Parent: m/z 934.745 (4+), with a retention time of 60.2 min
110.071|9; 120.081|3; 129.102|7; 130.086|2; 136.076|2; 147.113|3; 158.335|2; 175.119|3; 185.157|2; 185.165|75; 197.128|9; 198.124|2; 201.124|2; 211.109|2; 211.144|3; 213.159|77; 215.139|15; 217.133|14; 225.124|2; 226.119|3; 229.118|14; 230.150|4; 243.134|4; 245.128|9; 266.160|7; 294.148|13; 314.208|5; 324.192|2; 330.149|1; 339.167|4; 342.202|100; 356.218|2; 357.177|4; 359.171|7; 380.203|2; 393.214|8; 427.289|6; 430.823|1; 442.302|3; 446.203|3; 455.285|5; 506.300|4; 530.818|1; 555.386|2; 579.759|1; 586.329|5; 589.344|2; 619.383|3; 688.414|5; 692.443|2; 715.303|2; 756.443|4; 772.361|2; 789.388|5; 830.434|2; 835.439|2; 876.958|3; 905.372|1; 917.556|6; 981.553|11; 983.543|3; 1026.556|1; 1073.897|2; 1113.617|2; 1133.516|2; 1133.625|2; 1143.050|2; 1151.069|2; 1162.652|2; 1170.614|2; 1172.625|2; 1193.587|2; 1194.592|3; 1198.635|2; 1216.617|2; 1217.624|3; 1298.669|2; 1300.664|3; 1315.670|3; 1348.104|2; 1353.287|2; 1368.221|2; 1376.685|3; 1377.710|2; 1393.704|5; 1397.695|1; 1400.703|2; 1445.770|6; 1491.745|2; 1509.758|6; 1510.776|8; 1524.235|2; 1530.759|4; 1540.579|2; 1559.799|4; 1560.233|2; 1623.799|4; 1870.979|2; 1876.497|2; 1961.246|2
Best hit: IVEIPFNSTNKYQLSIHKNPNTSEPQHLLVM(+15.99)K
P(correct): 90%
Modified residues: oxidation on M31
Theoretical neutral mass: 3734.9454 Da
Share of listed intensity explained: 79%
Protein: Sodium/potassium-transporting ATPase subunit alpha-1 (ATP1A1, P05023)
Protein positions: 477-508
Protein's organism: Homo sapiens
Measured neutral mass: 3734.951 Da
Residues whose order the peaks leave open: I1-V2, P5-T9, N10-K18, P20-N21, T22-E24, P25-Q26
Peak labels:
110.071 → imm(H)
120.081 → imm(F)
129.102 → y1-H2O
130.086 → y1-NH3
136.076 → imm(Y)
147.113 → y1
185.165 → a2
198.124 → internal PQ-CO
201.124 → internal LS
211.109 → internal VE-H2O
211.144 → internal IP
213.159 → b2
215.139 → internal EI-CO
217.133 → internal PF-CO
225.124 → internal EI-H2O
226.119 → internal PQ
229.118 → internal VE
230.150 → y2-CH4SO
243.134 → internal EI
245.128 → internal PF
266.160 → internal HK
294.148 → y2
314.208 → a3
324.192 → b3-H2O
342.202 → b3
359.171 → internal PFN
380.203 → internal HKN
393.214 → y3
427.289 → a4
442.302 → y4-CH4SO
446.203 → internal PFNS
455.285 → b4
506.300 → y4
555.386 → y5-CH4SO
589.344 → internal PQHLL
619.383 → y5
688.414 → internal PQHLLV
692.443 → y6-CH4SO
756.443 → y6
917.556 → y8-CH4SO
981.553 → y8
1133.625 → y10-CH4SO
1298.669 → y11
1368.221 → y23++
1445.770 → y13-CH4SO
1491.745 → y13-H2O
1509.758 → y13
1510.776 → y26-NH3++
1623.799 → y14

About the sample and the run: Taxon: Homo sapiens. Sample details: clinical group: histologically normal; time: adult; material: rectum; extract: basic reversed-phase peptide fractionation; method: basic reversed-phase fractionation, LTQ Orbitrap Elite; fraction: 04. Protein cleavage by trypsin. Fragmentation used: HCD.